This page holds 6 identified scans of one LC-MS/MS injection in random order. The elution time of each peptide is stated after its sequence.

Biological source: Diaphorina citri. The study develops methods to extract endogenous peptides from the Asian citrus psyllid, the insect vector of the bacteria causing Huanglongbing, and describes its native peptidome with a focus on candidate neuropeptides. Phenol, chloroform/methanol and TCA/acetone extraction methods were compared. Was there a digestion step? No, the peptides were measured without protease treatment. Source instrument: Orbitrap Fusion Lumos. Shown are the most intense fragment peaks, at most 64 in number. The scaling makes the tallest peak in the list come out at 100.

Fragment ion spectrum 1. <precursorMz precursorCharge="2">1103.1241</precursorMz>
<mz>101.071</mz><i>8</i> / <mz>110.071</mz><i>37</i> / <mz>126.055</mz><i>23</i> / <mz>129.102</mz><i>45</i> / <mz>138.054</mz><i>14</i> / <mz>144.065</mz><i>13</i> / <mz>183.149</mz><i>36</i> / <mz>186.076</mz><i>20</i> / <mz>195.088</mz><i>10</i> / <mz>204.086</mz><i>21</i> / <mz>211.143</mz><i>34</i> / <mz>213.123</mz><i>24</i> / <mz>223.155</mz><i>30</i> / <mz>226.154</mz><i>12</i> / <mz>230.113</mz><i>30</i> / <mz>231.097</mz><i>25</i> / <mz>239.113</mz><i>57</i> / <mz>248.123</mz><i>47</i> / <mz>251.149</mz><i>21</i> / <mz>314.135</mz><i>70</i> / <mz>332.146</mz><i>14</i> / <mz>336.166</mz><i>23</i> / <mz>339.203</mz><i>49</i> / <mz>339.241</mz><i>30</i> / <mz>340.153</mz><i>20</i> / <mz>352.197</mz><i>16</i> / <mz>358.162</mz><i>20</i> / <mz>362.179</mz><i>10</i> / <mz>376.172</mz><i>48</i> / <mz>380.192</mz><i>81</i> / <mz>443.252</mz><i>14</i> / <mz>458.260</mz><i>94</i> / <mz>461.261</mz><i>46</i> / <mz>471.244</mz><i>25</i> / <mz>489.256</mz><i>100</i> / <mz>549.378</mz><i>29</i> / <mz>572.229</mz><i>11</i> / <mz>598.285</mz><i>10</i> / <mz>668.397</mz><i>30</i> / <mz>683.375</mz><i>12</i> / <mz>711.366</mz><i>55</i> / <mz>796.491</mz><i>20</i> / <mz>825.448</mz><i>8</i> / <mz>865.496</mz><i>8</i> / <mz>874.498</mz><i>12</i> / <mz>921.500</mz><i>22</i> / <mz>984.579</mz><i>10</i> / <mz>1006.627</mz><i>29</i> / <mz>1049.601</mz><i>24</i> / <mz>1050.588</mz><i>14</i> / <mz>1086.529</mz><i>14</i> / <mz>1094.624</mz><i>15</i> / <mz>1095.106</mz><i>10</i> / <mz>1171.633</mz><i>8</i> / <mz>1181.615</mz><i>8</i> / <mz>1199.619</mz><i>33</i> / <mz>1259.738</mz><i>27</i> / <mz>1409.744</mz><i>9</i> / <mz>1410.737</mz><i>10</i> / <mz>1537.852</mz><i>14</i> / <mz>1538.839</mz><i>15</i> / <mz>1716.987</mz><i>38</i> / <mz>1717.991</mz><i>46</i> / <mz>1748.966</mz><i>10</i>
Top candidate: HTHIPKENELPIKPIPIQT - 99%
Peak assignments: 101.071 [Q immonium], 110.071 [H immonium], 183.149 [IP-CO internal], 211.143 [IP internal], 223.155 [HI-CO internal], 226.154 [PK internal], 230.113 [y2-H2O], 231.097 [y2-NH3], 239.113 [b2], 248.123 [y2], 251.149 [HI internal], 339.203 [PIQ internal], 339.241 [IPK internal], 352.197 [THI internal], 358.162 [b3-H2O], 376.172 [b3], 458.260 [y4], 461.261 [a4], 471.244 [b4-H2O], 489.256 [b4], 549.378 [PIKPI internal], 598.285 [PKENE internal], 668.397 [y6], 711.366 [PKENEL internal], 796.491 [y7], 865.496 [b15-H2O^2+], 874.498 [b15^2+], 1006.627 [y9], 1086.529 [b9], 1181.615 [b10-H2O], 1199.619 [b10], 1409.744 [b12], 1410.737 [b12 isotope], 1537.852 [b13], 1716.987 [y15], 1717.991 [y15 isotope]
Eluted at 35.6 min

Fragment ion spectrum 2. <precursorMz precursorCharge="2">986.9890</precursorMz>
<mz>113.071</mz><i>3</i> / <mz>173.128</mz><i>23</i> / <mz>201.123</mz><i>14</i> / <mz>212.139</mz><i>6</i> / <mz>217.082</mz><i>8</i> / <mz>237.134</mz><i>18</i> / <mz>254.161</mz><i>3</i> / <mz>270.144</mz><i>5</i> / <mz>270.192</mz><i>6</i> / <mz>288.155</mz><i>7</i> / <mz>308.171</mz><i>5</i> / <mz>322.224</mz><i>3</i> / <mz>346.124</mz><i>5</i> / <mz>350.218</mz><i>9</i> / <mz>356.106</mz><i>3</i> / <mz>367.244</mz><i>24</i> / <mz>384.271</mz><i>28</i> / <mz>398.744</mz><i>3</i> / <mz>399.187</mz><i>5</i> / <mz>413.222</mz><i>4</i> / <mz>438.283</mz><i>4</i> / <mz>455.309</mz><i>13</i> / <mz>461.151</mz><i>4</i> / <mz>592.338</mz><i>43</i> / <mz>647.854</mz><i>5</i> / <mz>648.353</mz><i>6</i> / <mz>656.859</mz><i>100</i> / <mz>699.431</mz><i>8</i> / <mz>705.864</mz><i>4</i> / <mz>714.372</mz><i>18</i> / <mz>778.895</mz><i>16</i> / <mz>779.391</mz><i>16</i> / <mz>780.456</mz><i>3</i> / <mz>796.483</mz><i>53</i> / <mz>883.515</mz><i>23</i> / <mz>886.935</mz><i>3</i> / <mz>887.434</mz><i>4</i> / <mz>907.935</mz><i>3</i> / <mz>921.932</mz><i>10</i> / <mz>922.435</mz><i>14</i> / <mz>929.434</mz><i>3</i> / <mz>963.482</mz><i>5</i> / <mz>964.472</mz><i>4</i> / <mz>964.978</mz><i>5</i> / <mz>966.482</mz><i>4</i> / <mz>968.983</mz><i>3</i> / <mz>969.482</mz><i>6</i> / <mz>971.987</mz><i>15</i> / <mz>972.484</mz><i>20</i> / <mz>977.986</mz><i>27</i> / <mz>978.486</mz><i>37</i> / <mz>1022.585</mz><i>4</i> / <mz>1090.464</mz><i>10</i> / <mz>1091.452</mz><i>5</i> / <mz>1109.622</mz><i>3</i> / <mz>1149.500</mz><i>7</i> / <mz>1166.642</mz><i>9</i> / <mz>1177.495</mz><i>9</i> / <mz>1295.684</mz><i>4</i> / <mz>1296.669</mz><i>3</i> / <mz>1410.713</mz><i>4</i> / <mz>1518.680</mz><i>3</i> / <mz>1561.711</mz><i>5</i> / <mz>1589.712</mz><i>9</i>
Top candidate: SLSEEDEGSRSPPFAPRL-[Amidated] - 99%
Peak assignments: 173.128 [a2], 201.123 [b2], 217.082 [SE internal], 254.161 [PR internal], 270.144 [b3-H2O], 270.192 [y2-NH3], 288.155 [b3], 346.124 [SEE internal], 367.244 [y3-NH3], 384.271 [y3], 399.187 [b4-H2O], 413.222 [PPFA internal], 438.283 [y4-NH3], 455.309 [y4], 461.151 [SEED internal], 592.338 [y11^2+], 647.854 [y12-H2O^2+], 648.353 [y12-NH3^2+], 656.859 [y12^2+], 699.431 [y6], 705.864 [y13-NH3^2+], 714.372 [y13^2+], 778.895 [y14^2+], 779.391 [y14^2+ isotope], 796.483 [y7], 883.515 [y8], 886.935 [y16^2+], 887.434 [y16^2+ isotope], 921.932 [b17^2+], 922.435 [b17^2+ isotope], 977.986 [precursor-H2O^2+], 978.486 [precursor-H2O^2+ isotope], 1022.585 [y9-NH3], 1090.464 [b10], 1109.622 [y10-NH3], 1149.500 [a11], 1166.642 [y11-NH3], 1177.495 [b11], 1295.684 [y12-NH3], 1410.713 [y13-NH3], 1518.680 [b14], 1561.711 [a15], 1589.712 [b15]
Eluted at 31.5 min

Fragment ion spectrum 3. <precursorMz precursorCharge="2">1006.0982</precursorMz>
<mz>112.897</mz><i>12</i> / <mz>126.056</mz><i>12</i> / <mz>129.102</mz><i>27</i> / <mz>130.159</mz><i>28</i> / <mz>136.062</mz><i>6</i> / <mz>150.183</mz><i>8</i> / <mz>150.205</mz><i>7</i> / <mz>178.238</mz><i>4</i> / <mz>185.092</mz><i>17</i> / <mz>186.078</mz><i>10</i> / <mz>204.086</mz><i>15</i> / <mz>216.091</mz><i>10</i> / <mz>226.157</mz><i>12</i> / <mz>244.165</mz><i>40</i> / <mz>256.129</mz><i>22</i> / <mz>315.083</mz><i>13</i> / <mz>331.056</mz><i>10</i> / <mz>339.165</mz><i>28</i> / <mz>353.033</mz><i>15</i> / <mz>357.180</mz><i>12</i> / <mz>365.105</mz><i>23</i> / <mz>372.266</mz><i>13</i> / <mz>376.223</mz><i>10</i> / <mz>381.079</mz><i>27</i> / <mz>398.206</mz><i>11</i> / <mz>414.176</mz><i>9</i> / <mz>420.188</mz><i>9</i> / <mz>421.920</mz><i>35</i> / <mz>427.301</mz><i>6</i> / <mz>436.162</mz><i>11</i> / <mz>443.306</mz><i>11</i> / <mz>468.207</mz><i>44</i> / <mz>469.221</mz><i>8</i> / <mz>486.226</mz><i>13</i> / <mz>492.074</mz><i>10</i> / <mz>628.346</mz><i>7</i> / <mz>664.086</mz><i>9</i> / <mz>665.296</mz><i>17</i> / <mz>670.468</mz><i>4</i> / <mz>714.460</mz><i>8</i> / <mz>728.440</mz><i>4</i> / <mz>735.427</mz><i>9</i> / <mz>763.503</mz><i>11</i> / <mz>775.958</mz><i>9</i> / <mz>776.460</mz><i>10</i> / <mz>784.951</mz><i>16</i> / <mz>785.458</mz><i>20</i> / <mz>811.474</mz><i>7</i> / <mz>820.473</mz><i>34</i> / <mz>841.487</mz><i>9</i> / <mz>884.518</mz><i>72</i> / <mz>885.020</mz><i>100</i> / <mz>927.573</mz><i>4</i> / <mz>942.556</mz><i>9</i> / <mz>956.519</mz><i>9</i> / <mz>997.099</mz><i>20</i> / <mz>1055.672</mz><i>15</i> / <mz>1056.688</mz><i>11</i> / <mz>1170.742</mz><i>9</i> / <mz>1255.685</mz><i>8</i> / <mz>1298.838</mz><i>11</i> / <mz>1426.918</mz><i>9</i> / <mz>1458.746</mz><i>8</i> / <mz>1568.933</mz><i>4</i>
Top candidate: [Acetyl]-AAATEVKKDEKKKVAKPK - 99%
Peak assignments: 129.102 [y1-H2O], 185.092 [b2], 226.157 [y2-H2O], 244.165 [y2], 256.129 [b3], 339.165 [b4-H2O], 357.180 [b4], 372.266 [y3], 443.306 [y4], 468.207 [b5-H2O], 486.226 [b5], 670.468 [y6], 735.427 [b13^2+], 763.503 [y13^2+], 775.958 [b14-H2O^2+], 776.460 [b14-NH3^2+], 784.951 [b14^2+], 785.458 [b14^2+ isotope], 811.474 [b15-H2O^2+], 820.473 [b15^2+], 841.487 [b8], 884.518 [b16^2+], 885.020 [b16^2+ isotope], 956.519 [b9], 997.099 [precursor-H2O^2+], 1170.742 [y10], 1298.838 [y11], 1426.918 [y12], 1568.933 [b14]
Eluted at 14.5 min

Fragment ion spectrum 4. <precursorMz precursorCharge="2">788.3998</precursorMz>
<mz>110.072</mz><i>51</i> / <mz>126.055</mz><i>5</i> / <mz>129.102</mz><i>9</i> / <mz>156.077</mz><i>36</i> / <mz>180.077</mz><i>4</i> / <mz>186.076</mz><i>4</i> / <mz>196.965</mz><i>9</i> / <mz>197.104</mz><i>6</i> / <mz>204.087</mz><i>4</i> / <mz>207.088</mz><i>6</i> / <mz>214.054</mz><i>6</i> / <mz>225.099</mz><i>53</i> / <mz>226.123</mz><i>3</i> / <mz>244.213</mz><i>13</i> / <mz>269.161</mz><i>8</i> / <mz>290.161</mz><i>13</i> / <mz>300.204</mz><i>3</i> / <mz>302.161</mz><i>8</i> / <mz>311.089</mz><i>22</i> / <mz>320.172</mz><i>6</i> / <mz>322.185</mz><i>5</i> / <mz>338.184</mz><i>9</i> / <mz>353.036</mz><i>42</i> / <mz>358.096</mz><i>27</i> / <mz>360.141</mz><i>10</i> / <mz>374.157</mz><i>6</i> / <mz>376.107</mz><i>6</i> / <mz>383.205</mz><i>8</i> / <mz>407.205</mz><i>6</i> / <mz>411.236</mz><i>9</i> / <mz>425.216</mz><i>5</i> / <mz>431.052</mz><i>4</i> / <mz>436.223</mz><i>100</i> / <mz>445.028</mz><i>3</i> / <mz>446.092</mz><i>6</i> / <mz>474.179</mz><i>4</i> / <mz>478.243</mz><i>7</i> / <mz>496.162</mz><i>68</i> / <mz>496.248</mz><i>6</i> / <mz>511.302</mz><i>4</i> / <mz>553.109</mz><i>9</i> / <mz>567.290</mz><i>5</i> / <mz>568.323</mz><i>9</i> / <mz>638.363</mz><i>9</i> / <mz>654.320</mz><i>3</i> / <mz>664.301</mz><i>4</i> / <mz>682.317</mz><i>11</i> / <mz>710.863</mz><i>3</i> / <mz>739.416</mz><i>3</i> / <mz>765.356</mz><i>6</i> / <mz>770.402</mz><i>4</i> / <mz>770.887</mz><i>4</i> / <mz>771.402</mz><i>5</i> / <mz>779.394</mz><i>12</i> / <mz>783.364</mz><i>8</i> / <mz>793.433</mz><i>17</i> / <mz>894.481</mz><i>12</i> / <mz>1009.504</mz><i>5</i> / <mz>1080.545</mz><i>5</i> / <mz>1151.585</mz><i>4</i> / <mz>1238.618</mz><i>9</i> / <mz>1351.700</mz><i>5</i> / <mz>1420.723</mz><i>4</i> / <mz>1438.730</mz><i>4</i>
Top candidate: HSISAADTPQGKNLH - 99%
Peak assignments: 110.072 [H immonium], 156.077 [y1], 197.104 [a2], 207.088 [b2-H2O], 225.099 [b2], 269.161 [y2], 320.172 [b3-H2O], 338.184 [b3], 383.205 [y3], 407.205 [b4-H2O], 411.236 [PQGK internal], 425.216 [b4], 478.243 [b5-H2O], 496.248 [b5], 511.302 [y4], 567.290 [b6], 568.323 [y5], 638.363 [PQGKNL internal], 654.320 [b13^2+], 664.301 [b7-H2O], 682.317 [b7], 710.863 [b14^2+], 765.356 [b8-H2O], 779.394 [precursor-H2O^2+], 783.364 [b8], 793.433 [y7], 894.481 [y8], 1009.504 [y9], 1080.545 [y10], 1151.585 [y11], 1238.618 [y12], 1351.700 [y13], 1420.723 [b14], 1438.730 [y14]
Eluted at 17.5 min

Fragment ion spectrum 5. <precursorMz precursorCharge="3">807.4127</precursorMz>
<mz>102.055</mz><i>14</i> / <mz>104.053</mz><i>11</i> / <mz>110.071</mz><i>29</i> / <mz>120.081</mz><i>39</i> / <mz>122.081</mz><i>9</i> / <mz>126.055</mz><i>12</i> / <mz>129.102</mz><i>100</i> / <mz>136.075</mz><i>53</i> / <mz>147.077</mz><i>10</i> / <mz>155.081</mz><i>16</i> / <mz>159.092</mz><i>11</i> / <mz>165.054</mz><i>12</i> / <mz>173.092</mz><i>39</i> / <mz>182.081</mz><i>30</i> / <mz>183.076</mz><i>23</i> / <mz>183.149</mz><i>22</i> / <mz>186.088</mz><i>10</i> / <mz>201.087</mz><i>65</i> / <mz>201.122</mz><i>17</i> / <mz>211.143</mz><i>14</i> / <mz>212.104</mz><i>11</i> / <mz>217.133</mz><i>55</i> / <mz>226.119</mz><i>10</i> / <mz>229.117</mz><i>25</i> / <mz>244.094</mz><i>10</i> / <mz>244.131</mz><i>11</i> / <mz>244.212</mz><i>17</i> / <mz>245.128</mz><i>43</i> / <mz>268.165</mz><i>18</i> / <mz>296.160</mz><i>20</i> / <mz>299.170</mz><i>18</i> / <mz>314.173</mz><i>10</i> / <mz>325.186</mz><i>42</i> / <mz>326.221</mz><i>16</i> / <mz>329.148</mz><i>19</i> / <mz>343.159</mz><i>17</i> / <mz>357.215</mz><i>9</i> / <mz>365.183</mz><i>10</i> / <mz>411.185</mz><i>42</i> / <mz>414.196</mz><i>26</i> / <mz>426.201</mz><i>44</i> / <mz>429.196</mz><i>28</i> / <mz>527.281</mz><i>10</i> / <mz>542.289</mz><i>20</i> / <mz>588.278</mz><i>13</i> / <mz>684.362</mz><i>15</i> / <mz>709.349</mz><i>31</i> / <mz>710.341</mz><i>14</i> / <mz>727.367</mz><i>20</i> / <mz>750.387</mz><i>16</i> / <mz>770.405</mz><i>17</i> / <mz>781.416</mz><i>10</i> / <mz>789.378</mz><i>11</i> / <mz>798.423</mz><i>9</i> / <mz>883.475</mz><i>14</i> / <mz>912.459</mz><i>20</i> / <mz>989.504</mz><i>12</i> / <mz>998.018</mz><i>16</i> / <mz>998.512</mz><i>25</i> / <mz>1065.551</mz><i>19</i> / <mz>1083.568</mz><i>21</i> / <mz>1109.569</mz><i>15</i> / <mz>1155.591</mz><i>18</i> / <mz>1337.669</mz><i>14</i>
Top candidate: EAIDLNAIKDPMGSSKPINPFY - 99%
Peak assignments: 102.055 [a1], 104.053 [M immonium], 120.081 [F immonium], 136.075 [Y immonium], 173.092 [a2], 182.081 [y1], 183.076 [b2-H2O], 183.149 [PI-CO internal], 186.088 [NA internal], 201.087 [b2], 211.143 [PI internal], 212.104 [NP internal], 217.133 [PF-CO internal], 229.117 [ID internal], 244.131 [KD internal], 245.128 [PF internal], 296.160 [b3-H2O], 299.170 [LNA internal], 314.173 [b3], 325.186 [PIN internal], 329.148 [y2], 343.159 [DLN internal], 357.215 [IKD internal], 411.185 [b4-H2O], 426.201 [y3], 429.196 [b4], 542.289 [b5], 709.349 [b7-H2O], 710.341 [b7-NH3], 727.367 [b7], 750.387 [y6], 989.504 [b19-NH3^2+], 998.018 [b19^2+], 998.512 [b19^2+ isotope], 1065.551 [b10-H2O], 1083.568 [b10], 1109.569 [y10], 1337.669 [y12]
Eluted at 44.4 min

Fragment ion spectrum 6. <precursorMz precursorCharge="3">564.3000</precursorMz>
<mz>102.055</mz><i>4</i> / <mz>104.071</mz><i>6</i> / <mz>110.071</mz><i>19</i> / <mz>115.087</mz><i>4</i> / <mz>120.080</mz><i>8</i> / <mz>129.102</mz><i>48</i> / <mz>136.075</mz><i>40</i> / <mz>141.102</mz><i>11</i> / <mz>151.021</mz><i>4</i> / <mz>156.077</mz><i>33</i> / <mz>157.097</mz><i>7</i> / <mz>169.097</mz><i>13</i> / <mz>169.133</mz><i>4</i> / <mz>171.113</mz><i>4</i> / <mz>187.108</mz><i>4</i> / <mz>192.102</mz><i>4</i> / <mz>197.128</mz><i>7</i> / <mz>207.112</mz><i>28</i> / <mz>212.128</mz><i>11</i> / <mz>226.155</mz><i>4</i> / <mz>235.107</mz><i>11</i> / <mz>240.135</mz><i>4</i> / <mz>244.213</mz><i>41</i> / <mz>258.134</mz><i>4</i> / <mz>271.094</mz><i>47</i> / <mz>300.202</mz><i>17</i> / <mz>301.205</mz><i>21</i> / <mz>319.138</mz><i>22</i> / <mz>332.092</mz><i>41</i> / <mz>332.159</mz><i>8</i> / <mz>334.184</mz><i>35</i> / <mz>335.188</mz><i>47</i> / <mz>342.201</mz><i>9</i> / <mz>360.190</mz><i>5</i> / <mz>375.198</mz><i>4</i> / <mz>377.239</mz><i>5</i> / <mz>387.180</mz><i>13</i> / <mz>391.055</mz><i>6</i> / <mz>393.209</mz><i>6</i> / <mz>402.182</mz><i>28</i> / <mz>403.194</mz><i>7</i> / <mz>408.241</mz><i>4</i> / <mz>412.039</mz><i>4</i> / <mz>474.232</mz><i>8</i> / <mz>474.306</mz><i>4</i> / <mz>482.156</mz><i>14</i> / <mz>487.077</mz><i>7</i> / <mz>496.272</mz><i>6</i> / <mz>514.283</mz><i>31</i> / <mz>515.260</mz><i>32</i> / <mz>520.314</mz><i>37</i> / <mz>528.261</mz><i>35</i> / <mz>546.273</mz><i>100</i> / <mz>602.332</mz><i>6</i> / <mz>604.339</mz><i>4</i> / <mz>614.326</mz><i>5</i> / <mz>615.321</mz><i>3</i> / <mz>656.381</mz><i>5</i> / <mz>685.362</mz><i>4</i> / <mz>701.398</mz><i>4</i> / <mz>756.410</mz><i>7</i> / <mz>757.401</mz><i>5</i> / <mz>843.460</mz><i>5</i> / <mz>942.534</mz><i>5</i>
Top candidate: YAPAYAAKVAAVPVYH - 99%
Peak assignments: 110.071 [H immonium], 136.075 [Y immonium], 156.077 [y1], 207.112 [a2], 235.107 [b2], 240.135 [APA internal], 258.134 [y4^2+], 319.138 [y2], 332.159 [b3], 360.190 [PVY internal], 375.198 [a4], 403.194 [b4], 474.232 [PAYAA internal], 515.260 [y4], 614.326 [y5], 685.362 [y6], 756.410 [y7]
Eluted at 31.7 min